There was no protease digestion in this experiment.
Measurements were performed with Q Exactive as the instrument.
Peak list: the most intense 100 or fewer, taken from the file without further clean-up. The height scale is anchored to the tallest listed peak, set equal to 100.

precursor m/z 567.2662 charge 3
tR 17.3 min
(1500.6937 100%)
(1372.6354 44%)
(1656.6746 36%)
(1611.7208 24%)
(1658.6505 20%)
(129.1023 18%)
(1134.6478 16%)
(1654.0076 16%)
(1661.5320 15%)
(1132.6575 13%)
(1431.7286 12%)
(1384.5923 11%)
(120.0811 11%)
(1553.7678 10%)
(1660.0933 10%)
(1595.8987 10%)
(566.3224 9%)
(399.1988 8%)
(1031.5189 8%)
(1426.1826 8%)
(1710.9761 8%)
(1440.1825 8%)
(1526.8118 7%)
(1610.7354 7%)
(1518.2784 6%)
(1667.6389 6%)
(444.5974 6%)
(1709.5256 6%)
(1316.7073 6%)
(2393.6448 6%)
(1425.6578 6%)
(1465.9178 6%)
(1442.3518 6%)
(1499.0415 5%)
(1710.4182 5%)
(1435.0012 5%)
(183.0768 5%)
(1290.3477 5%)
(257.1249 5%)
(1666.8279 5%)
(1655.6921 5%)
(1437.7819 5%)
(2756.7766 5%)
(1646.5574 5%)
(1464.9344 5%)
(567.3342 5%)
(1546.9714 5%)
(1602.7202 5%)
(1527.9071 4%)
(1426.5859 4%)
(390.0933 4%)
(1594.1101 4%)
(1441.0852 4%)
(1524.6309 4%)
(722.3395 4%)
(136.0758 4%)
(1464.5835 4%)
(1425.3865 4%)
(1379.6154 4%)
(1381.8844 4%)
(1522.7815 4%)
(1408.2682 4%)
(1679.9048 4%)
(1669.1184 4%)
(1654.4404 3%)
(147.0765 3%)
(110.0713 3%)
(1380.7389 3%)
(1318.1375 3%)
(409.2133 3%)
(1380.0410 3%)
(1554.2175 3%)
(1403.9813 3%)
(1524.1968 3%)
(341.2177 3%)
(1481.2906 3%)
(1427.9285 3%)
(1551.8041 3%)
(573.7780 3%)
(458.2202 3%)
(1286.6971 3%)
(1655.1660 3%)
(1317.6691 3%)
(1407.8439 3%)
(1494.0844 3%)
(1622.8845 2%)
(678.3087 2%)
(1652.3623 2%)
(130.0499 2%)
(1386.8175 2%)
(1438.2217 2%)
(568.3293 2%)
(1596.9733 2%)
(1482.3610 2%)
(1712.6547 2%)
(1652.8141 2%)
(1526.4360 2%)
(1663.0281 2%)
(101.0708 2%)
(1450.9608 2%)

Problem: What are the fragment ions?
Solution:
- y6^2+, 409.2133
- y8 +VD, 1031.5189
- y9^2+ +D, 573.7780
- y11 +PE, 1372.6354
- y12^2+ +A, 722.3395
- y13 +G, 1500.6937
- b3 +AQG, 257.1249
- y1-H2O, 130.0499
- y11-NH3^2+, 678.3087
- y12-H2O, 1425.6578
- y14-H2O, 1610.7354
- y14-NH3, 1611.7208
- b2-NH3, 183.0768
- Imm-Q, 101.0708

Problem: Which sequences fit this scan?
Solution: AQGAPEDVDDRRELE (confidence 0.90)

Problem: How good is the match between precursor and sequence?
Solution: theoretical_mz=567.2676; error=-2.4 ppm.

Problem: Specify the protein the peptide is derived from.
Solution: Neuropeptide-Like Protein (nlp-9, H2KZL2), residues 29 to 43.

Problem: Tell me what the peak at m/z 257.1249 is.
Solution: m/z: 257.1249 | Ion: b3 | Description: the first 3 residues (AQG), charge 1+